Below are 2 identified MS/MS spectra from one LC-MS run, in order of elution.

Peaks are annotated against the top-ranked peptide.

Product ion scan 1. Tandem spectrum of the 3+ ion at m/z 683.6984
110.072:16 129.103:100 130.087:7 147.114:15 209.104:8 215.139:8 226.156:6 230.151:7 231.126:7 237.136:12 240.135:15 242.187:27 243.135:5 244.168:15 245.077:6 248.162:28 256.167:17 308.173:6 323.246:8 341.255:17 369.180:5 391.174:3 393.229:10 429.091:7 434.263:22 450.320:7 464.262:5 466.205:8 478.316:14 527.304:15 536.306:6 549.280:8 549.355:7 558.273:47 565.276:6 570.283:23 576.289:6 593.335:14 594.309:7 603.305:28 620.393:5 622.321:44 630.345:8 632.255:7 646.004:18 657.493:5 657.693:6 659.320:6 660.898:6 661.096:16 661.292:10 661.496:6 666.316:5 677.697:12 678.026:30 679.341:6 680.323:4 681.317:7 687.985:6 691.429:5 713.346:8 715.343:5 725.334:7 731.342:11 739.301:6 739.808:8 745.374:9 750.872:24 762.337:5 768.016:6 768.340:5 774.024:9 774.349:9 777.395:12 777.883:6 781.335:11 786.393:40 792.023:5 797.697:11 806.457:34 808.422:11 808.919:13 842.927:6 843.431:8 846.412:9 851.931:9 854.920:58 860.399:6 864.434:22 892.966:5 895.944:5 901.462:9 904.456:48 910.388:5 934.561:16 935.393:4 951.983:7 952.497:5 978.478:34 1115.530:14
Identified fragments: 147.114 is y(1) +K; 248.162 is y(2) +T; 434.263 is y(4) +SV; 777.395 is y(7) +VED; 864.434 is y(8) +S; 978.478 is y(9) +N; 1115.530 is y(10) +H; 558.273 is y(10)^2+; 622.321 is y(11)^2+ +K; 715.343 is y(13)^2+ +AD; 750.872 is y(14)^2+ +A; 786.393 is y(15)^2+ +A; 854.920 is y(16)^2+ +H; 570.283 is y(16)^3+; 904.456 is y(17)^2+ +V; 603.305 is y(17)^3+; 646.004 is y(18)^3+ +K; 242.187 is b(2) +IK; 341.255 is b(3) +V; 478.316 is b(4) +H; 549.355 is b(5) +A; 620.393 is b(6) +A; 691.429 is b(7) +A; 806.457 is b(8) +D; 934.561 is b(9) +K; 536.306 is b(10)^2+ +H; 593.335 is b(11)^2+ +N; 808.422 is b(15)^2+; 851.931 is b(16)^2+ +S; 901.462 is b(17)^2+ +V; 951.983 is b(18)^2+ +T; 129.103 is y(1)-H2O; 130.087 is y(1)-NH3; 230.151 is y(2)-H2O; 846.412 is y(8)-H2O; 777.883 is y(15)-NH3^2+; 895.944 is y(17)-NH3^2+; 323.246 is b(3)-H2O; 527.304 is b(10)-H2O^2+; 842.927 is b(16)-H2O^2+; 843.431 is b(16)-NH3^2+; 892.966 is b(17)-NH3^2+; 450.320 is a(4); 677.697 is precursor-H2O^3+; 678.026 is precursor-NH3^3+; 209.104 is HA internal; 237.136 is VH internal; 245.077 is ED internal; 308.173 is VHA internal; 110.072 is imm. H; 808.919 is b(15)^2+ isotope
Possible sequences:
1) IKVHAAADKHNSVEDSVTK, probability 0.99
Bond coverage: 16 of 18

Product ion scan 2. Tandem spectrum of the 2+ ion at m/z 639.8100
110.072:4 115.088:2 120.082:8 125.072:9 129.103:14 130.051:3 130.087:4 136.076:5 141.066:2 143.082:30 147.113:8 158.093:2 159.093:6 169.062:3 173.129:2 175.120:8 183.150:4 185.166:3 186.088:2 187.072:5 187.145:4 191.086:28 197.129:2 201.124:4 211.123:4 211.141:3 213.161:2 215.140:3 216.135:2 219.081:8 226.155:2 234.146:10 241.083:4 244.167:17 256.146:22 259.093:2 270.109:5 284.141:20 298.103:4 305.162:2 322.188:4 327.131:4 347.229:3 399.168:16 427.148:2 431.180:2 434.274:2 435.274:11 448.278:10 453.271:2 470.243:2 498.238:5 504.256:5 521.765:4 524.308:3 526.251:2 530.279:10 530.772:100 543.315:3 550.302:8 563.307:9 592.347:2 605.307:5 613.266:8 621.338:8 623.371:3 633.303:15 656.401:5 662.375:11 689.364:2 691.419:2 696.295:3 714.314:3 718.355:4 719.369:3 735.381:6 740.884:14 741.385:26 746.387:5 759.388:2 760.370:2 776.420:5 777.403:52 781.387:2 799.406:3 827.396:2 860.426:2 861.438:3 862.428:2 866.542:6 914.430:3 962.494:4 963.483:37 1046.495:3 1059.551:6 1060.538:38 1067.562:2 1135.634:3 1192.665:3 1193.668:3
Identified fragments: 147.113 is y(1) +K; 234.146 is y(2) +S; 347.229 is y(3) +L; 448.278 is y(4) +T; 563.307 is y(5) +D; 662.375 is y(6) +V; 777.403 is y(7) +N(deam); 963.483 is y(8) +W; 1060.538 is y(9) +P; 530.772 is y(9)^2+; 219.081 is b(2) +SM; 129.103 is y(1)-H2O; 130.087 is y(1)-NH3; 216.135 is y(2)-H2O; 759.388 is y(7)-H2O; 760.370 is y(7)-NH3; 521.765 is y(9)-H2O^2+; 191.086 is a(2); 173.129 is LS-CO internal; 187.145 is TL-CO internal; 197.129 is TL-H2O internal; 201.124 is LS internal; 215.140 is TL internal; 256.146 is PW-CO internal; 284.141 is PW internal; 399.168 is PWN(deam) internal; 431.180 is N(deam)VDT internal; 498.238 is PWN(deam)V internal; 613.266 is PWN(deam)VD internal; 714.314 is PWN(deam)VDT internal; 159.093 is imm. W
Possible sequences:
1) SMPWN(deam)VDTLSK, probability 0.99
Bond coverage: 9 of 10

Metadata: Taxon: Homo sapiens. Digestion was done with trypsin. The experiment used HCD for fragmentation.